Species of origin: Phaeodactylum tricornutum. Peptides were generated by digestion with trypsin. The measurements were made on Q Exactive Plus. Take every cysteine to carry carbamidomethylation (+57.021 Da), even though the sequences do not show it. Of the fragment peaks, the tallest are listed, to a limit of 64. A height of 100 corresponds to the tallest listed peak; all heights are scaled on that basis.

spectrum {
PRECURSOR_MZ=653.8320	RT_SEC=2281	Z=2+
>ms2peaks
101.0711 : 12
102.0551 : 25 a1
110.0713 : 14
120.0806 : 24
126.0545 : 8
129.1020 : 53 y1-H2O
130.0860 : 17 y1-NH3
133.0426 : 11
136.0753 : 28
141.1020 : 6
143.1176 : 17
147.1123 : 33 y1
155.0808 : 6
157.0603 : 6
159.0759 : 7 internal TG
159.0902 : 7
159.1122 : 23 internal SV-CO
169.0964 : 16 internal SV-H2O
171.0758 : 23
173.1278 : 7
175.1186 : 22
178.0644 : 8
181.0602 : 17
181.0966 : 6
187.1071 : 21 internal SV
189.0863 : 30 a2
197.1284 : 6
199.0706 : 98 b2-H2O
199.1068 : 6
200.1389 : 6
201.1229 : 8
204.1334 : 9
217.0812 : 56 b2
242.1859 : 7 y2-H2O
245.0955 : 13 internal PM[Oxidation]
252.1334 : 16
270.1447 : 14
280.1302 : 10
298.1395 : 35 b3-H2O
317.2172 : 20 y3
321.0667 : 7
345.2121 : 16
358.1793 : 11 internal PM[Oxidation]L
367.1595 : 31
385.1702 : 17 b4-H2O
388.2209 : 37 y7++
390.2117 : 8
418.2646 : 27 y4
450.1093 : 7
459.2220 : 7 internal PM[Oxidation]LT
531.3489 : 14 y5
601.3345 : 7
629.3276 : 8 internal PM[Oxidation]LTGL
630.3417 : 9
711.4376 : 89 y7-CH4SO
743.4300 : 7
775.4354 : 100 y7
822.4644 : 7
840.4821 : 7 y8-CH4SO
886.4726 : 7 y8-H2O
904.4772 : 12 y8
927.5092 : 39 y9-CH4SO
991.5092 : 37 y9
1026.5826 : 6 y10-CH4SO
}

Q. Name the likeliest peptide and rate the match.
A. ESVSEPM[Oxidation]LTGLK (confident)

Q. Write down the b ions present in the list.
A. b2.

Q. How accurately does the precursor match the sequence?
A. The calculated m/z is 653.8316, so the error is +0.6 ppm.

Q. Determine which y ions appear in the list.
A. y1, y3, y4, y5, y7, y8 and y9.

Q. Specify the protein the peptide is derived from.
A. ATP synthase subunit alpha (PTTT1_LOCUS15819, A0A8J9S2W4), residues 158 to 169; it is shared, with other genes numbering 1.